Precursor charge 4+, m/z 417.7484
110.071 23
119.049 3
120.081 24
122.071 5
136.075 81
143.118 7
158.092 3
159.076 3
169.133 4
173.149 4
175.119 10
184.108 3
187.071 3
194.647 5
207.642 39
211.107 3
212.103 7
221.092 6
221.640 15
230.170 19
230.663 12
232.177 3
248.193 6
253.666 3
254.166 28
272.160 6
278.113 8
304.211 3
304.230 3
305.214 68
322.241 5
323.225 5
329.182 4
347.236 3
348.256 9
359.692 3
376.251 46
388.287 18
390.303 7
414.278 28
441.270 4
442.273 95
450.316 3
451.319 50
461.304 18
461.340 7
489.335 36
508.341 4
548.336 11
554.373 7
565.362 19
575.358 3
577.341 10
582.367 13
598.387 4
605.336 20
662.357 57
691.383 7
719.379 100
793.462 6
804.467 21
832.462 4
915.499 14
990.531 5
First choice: [TMTpro]-HYGGLTGLNK[TMTpro], near certain
Formula: C63[13C]14H124N16[15N]4O20
Calculated mass: 1666.9652 Da
Precursor error: -0.4 ppm
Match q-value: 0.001
Order not fixed by the main ion series: T6-G7
Peak identities: {"H immonium": 110.071, "Y immonium": 136.075, "TG internal": 159.076, "YG internal": 221.092, "b1^2+": 221.640, "GLT internal": 272.160, "YGG internal": 278.113, "intact tag": 305.214, "GGLT internal": 329.182, "a1": 414.278, "b1": 442.273, "y1": 451.319, "y2-NH3": 548.336, "y2": 565.362, "a2": 577.341, "b2": 605.336, "b3": 662.357, "a4": 691.383, "b4": 719.379, "a5": 804.467, "b5": 832.462, "b6-H2O": 915.499, "b7": 990.531}

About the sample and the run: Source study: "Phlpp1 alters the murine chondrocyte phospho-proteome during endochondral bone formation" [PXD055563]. Biological source: Mus musculus. Sample conditions: material: chondrocytes; extract: total protein (unenriched); fraction: 03. Enzyme used for proteolysis: trypsin. Data were collected on Orbitrap Fusion Lumos.